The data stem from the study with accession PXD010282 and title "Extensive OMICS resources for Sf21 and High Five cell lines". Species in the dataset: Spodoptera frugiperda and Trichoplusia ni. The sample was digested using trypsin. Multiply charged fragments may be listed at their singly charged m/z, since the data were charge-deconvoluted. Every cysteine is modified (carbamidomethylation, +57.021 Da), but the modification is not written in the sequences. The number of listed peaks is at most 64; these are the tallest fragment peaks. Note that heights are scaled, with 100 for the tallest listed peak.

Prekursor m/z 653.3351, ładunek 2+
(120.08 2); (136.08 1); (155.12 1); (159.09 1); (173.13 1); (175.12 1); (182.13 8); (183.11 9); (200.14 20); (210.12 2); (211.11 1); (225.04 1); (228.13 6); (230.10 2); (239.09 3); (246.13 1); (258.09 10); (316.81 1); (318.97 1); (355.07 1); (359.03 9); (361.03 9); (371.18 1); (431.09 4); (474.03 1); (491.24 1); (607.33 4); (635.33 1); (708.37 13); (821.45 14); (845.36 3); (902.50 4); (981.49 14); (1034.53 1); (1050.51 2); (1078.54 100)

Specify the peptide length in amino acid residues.
It contains 11 residues.

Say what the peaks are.
y1 = 175.12; a2 = 200.14; b2-H2O = 210.12; b2-NH3 = 211.11; b2 = 228.13; PC-CO internal = 230.10; PC internal = 258.09; PCI internal = 371.18; y8++ = 491.24; y5 = 607.33; y6 = 708.37; y7 = 821.45; y8 = 981.49; y9 = 1078.54

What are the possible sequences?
{"QVPCITSMLTR": "near certain"}